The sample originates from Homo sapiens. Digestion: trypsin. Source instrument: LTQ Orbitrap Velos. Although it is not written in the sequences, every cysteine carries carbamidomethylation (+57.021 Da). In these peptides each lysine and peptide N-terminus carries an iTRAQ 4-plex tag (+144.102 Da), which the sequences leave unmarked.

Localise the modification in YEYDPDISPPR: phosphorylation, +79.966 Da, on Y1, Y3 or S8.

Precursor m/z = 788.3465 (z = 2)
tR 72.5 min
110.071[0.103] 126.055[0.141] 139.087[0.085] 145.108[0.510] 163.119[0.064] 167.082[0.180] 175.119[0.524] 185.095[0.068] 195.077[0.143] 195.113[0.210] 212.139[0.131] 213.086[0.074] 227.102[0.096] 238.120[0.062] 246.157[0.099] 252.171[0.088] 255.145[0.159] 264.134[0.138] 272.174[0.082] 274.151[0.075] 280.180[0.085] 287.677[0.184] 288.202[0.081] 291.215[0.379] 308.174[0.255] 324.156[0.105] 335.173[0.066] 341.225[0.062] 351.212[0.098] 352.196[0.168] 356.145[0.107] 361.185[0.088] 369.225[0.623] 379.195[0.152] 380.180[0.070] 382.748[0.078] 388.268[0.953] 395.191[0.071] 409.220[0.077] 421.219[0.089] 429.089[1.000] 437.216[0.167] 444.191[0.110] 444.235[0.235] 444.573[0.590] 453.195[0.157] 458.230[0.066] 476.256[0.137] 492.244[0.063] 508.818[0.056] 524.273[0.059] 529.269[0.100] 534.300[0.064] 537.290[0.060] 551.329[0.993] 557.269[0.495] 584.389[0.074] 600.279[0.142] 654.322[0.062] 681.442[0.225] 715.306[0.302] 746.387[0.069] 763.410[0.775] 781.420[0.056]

ion(s): b3 at 600.279 and b4 at 715.306 | fits: S8 | does not fit: Y3. A modification at S8 accounts for b1 at 308.174, b2 at 437.216 and b4 at 715.306, whereas one at Y1 does not. The answer is S8, corresponding to YEYDPDIS[+79.9663]PPR.

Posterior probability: 99%
Matched peaks: 175.119 y1, 272.174 y2, 369.225 y3, 308.174 b1, 437.216 b2, 600.279 b3, 715.306 b4, 255.145 y2-NH3, 351.212 y3-H2O, 352.196 y3-NH3, 551.329 y5-H3PO4, 763.410 y7-H3PO4, 280.180 a1, 409.220 a2, 145.108 cleaved tag